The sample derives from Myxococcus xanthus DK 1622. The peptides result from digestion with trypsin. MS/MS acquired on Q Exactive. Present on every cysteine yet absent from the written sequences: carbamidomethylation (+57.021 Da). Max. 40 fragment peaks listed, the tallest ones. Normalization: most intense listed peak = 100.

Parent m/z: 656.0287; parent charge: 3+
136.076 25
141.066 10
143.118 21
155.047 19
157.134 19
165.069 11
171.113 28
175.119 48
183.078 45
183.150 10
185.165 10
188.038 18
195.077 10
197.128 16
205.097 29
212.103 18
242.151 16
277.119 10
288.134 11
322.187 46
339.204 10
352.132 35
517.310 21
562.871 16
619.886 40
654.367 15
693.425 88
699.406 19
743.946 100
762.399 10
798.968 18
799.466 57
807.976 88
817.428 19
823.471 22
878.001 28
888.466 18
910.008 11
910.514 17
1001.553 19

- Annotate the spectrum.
  175.119 y1 +R
562.871 y10++
619.886 y11++ +N
693.425 y12++ +F
743.946 y13++ +T
807.976 y14++ +Q
910.008 y16++ +GM[Oxidation]
205.097 b2 +FG
352.132 b3 +M[Oxidation]
798.968 y14-H2O++
799.466 y14-NH3++
878.001 y16-CH4SO++
288.134 b3-CH4SO
910.514 y16++ isotope

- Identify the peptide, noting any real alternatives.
  FGM[Oxidation]QTFNQALAALLLRR, 99%

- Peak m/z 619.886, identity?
  That's y11++ at m/z 619.886, in other words the last 11 residues (NQALAALLLRR), charge 2+.

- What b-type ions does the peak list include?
  b2 and b3.

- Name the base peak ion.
  What appears at m/z 743.946 is y13++, namely the last 13 residues (TFNQALAALLLRR), charge 2+.

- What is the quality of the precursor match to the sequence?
  The computed m/z is 656.0279; the error is therefore +1.2 ppm.